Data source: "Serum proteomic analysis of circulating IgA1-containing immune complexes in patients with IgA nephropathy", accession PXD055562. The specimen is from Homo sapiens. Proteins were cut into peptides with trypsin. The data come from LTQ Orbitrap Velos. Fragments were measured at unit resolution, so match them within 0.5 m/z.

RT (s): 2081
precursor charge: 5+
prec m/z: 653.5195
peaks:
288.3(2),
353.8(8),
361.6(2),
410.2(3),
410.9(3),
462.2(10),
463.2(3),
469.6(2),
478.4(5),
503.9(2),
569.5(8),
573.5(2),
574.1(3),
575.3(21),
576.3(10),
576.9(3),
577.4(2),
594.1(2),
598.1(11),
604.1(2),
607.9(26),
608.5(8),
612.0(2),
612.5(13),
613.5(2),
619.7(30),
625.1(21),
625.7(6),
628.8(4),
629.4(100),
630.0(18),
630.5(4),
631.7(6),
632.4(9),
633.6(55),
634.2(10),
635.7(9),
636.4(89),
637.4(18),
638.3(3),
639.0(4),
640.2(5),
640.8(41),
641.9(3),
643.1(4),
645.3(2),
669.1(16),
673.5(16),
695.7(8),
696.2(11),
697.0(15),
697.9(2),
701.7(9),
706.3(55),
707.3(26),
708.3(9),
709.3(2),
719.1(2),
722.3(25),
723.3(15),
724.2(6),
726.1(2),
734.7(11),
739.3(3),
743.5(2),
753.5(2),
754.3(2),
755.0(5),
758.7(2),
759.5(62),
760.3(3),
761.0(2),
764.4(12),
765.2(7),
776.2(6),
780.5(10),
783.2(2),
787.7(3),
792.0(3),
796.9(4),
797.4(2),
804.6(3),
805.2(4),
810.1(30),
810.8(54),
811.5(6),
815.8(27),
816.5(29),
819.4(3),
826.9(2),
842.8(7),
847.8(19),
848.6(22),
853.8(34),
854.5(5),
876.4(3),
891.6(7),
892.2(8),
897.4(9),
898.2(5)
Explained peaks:
462.2  y4
575.3  y5 +L
706.3  y6 +M
876.4  y8 +GI
853.8  b22+++
897.4  b23+++ +M
463.2  y4 M+1
576.3  y5 M+1
707.3  y6 M+1
Leading candidate: VLVDHFGYTKDDKHEQDM(+15.99)VNGIMLSVEK
Certainty: fairly high
Runners-up: -
Modified residues: oxidation on M18; Chemical formula: C142H223N37O47S2; Precursor error: -0.8 ppm; Cleavages seen: 4 of 27; Protein match: Apolipoprotein B-100 (APOB, P04114); Residues: 733-760; Taxon: Homo sapiens; Precursor neutral mass: 3262.561 Da; Stretches of unproven order: V1-N20, G21-I22, S25-K28